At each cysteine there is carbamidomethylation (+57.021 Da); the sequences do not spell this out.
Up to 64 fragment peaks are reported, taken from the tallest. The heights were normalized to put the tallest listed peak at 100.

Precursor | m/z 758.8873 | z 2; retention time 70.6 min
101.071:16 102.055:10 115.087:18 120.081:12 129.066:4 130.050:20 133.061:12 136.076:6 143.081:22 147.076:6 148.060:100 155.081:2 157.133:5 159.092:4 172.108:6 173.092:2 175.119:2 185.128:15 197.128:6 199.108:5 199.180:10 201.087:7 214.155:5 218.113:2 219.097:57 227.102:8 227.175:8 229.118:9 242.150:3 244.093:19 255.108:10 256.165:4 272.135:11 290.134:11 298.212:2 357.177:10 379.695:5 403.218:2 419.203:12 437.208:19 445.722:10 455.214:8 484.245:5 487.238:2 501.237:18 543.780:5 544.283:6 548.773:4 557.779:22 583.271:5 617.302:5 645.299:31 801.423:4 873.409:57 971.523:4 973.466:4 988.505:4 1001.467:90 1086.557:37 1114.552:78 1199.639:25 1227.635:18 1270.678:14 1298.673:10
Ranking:
#1 DRFPELDQLIAAE: 0.99
Modifications: none; Formula: C67H105N17O23; Theoretical neutral mass: 1515.7569 Da; Precursor mass error: +2.1 ppm; Backbone bonds with an ion: 10 of 12; Source protein: Photosystem II protein PsbQ (Synpcc7942_1678, Q31ML1); Residues: 85-97; Species: Synechococcus elongatus; Observed mass: 1515.760 Da; Stretches of unproven order: D1-R2, P4-E5
Interpreted peaks: 101.07 (imm(Q)), 102.06 (imm(E)), 115.09 (internal AA-CO), 120.08 (imm(F)), 130.05 (y1-H2O), 143.08 (internal AA), 148.06 (y1), 157.13 (internal IA-CO), 185.13 (internal IA), 199.11 (internal PE-CO), 199.18 (internal LI-CO), 201.09 (y2-H2O), 214.16 (internal QL-CO), 219.10 (y2), 227.10 (internal PE), 227.18 (internal LI), 229.12 (internal LD), 242.15 (internal QL), 244.09 (internal DQ), 255.11 (b2-NH3), 256.17 (internal IAA), 272.14 (b2), 290.13 (y3), 298.21 (internal LIA), 357.18 (internal LDQ), 379.70 (b6 2+), 403.22 (y4), 419.20 (b3), 437.21 (b7 2+), 455.21 (internal PELD), 501.24 (b8 2+), 548.77 (b9-H2O 2+), 557.78 (b9 2+), 583.27 (internal PELDQ), 617.30 (a5), 645.30 (b5), 873.41 (b7), 973.47 (a8), 1001.47 (b8), 1086.56 (a9), 1114.55 (b9), 1199.64 (a10), 1227.64 (b10), 1270.68 (a11), 1298.67 (b11)

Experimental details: The sample was obtained from Synechococcus elongatus PCC 7942 = FACHB-805. The protein sample was treated with trypsin for digestion. Measurements were performed with Q Exactive as the instrument.